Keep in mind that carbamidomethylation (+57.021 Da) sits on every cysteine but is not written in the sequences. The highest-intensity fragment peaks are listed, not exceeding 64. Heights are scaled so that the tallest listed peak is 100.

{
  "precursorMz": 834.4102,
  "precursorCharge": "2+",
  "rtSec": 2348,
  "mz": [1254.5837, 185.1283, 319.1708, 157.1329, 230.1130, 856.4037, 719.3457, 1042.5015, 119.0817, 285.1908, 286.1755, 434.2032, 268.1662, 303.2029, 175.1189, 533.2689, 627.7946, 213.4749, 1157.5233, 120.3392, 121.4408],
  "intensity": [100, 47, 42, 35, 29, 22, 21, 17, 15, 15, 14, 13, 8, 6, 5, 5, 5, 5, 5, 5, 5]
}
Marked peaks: 175.1189 (y1+ +R), 319.1708 (y3+ +GS), 434.2032 (y4+ +D), 533.2689 (y5+ +V), 719.3457 (y6+ +W), 856.4037 (y7+ +H), 1042.5015 (y9+ +SV), 1157.5233 (y10+ +D), 1254.5837 (y11+ +P), 627.7946 (y11++), 185.1283 (b2+ +AI), 286.1755 (b3+ +T), 268.1662 (b3-H2O+), 157.1329 (a2+), 230.1130 (internal-TQ)
Peptide: AITQPDSVHWVDGSR - toss-up; else ALTQPDSVHWVDGSR - toss-up
These differ only by I and L, which have the same mass.
Observed mass: 1666.806 Da

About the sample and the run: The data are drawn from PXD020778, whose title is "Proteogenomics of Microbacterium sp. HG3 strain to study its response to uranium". The sample analysed here came from Microbacterium sp. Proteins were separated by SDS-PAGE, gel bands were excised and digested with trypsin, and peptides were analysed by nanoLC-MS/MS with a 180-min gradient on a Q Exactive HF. Experimental condition: strain: HG3. Peptides were generated by digestion with trypsin. Note that the instrument was Q Exactive HF.